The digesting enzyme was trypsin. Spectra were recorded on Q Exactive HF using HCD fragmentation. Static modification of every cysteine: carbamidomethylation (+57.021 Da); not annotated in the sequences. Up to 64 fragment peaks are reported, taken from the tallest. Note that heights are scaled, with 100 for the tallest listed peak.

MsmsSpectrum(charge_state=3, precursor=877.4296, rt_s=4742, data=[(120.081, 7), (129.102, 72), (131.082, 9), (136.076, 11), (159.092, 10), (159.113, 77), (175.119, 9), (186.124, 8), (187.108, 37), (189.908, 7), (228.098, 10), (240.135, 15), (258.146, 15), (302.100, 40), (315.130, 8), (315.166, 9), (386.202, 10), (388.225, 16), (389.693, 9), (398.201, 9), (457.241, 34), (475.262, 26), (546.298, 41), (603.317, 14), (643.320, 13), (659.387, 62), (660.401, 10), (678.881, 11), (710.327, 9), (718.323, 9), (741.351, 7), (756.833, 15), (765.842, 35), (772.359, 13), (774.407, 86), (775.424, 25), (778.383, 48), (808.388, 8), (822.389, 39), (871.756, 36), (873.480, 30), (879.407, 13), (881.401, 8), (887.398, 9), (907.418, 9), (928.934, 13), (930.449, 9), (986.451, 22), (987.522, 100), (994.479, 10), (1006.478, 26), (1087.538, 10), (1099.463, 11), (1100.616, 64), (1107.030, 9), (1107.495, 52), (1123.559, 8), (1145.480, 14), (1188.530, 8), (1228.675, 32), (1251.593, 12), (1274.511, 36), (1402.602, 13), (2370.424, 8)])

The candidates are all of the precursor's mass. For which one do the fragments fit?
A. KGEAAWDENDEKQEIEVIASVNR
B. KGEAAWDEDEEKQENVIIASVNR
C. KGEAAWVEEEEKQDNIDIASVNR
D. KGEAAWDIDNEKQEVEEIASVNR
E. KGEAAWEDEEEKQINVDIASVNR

E. b and y ions with a match: 15 for A, 15 for B, 16 for C, 14 for D and 29 for E.

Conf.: almost certain
Ions assigned:
159.09 imm W
159.11 int. SV-CO
175.12 y1
186.12 b2
187.11 int. SV
240.14 int. EK-H2O
258.15 int. EK
315.17 b3
386.20 b4
388.23 y3
457.24 b5
475.26 y4
546.30 y5
643.32 b6
659.39 y6
678.88 y12^2
756.83 b13-H2O^2
765.84 b13^2
772.36 b7
774.41 y7
822.39 b14^2
871.76 prec-NH3^3
873.48 y8
879.41 b15^2
887.40 b8
928.93 b16^2
986.45 b17^2
987.52 y9
994.48 y17^2
1087.54 y18^2
1100.62 y10
1145.48 b10
1228.68 y11
1251.59 y22^2
1274.51 b11
1402.60 b12